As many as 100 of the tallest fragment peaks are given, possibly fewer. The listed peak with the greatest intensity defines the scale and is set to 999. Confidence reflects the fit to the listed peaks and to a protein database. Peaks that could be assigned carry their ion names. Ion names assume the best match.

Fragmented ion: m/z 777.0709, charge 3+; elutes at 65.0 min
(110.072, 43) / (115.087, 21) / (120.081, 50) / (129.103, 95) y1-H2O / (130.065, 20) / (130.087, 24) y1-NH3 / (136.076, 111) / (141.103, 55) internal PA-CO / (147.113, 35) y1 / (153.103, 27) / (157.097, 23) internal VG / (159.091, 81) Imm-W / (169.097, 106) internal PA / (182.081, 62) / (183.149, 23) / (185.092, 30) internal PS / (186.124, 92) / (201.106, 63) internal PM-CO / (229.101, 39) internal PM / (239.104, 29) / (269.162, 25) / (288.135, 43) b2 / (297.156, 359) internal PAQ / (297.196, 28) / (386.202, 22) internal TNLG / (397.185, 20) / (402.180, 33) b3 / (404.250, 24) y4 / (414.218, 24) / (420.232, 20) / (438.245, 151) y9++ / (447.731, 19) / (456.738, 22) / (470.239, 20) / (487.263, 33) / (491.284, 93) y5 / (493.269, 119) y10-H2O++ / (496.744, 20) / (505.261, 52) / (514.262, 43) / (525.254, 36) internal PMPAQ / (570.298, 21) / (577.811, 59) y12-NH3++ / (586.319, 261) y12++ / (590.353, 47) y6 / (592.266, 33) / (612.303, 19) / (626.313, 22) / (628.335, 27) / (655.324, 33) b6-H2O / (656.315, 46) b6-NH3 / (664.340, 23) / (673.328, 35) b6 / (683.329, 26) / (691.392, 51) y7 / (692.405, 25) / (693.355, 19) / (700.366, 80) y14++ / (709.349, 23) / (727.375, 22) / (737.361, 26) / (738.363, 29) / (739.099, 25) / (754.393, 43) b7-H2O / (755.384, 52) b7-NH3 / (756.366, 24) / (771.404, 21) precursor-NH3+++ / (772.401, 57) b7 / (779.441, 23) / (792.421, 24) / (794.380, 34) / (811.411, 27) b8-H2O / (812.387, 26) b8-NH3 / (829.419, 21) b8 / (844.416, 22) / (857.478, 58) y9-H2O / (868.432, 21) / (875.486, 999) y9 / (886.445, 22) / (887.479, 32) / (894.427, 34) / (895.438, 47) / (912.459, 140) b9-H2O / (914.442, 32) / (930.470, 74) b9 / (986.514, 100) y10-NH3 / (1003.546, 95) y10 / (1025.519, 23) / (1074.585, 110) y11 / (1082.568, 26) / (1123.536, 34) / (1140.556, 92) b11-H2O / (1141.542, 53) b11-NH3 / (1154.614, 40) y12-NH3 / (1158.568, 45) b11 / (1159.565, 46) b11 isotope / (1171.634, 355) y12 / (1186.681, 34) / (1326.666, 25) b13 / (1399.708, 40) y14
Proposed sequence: WTNLGTVGTPMPAQPSTVSSGLK
Est. probability: 99%
Calculated mass: 2328.1784 Da
Precursor mass error: +5.4 ppm
Share of listed intensity explained: 74%
Cleavages seen: 15 of 22
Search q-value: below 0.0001
Organism: Mus musculus

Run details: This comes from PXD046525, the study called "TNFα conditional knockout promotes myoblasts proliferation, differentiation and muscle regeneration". The origin of the sample is Mus musculus. Experimental condition: material: primary myoblasts; genotype: floxed control (Tnf flox); time: 2 days differentiation; extract: cytoplasmic protein fraction. Digested with trypsin. Instrument: Orbitrap Exploris 480, HCD.